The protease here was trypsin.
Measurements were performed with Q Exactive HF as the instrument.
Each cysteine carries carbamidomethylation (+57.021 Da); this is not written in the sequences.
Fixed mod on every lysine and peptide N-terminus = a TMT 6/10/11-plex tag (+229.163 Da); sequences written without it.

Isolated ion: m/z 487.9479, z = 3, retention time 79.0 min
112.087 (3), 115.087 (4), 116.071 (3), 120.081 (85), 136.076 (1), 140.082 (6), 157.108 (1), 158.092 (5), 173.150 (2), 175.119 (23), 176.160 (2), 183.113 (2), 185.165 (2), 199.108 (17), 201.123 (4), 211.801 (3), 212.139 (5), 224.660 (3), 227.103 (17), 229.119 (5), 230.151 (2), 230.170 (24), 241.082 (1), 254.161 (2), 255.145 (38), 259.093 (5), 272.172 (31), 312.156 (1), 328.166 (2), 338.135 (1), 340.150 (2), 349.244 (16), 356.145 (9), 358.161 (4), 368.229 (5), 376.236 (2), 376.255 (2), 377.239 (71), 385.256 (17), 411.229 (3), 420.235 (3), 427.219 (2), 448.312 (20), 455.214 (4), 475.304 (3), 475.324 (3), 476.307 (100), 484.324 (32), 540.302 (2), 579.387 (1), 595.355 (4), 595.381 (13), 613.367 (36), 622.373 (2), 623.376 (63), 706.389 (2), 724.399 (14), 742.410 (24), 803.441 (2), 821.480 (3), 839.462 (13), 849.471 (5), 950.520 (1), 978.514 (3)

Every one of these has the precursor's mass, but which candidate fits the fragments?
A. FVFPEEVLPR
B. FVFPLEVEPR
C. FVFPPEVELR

A, which is FVFPEEVLPR. For the b and y ions, the match counts are 13 for A, 8 for B and 7 for C.

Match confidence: almost certain, 99%
Ions assigned:
175.119,y1
272.172,y2
385.256,y3
484.324,y4
613.367,y5
742.410,y6
839.462,y7
420.235,y7^2
377.239,b1
476.307,b2
623.376,b3
849.471,b5
978.514,b6
157.108,y1-H2O
158.092,y1-NH3
254.161,y2-H2O
255.145,y2-NH3
368.229,y3-NH3
595.355,y5-H2O
724.399,y6-H2O
411.229,y7-H2O^2
349.244,a1
448.312,a2
595.381,a3
821.480,a5
950.520,a6
199.108,internal-PE-CO
201.123,internal-EV-CO
227.103,internal-PE
229.119,internal-EV
241.082,internal-EE-H2O
259.093,internal-EE
338.135,internal-PEE-H2O
340.150,internal-EEV-H2O
356.145,internal-PEE
358.161,internal-EEV
455.214,internal-PEEV
112.087,immonium R-NH3
120.081,immonium F
230.170,cleaved tag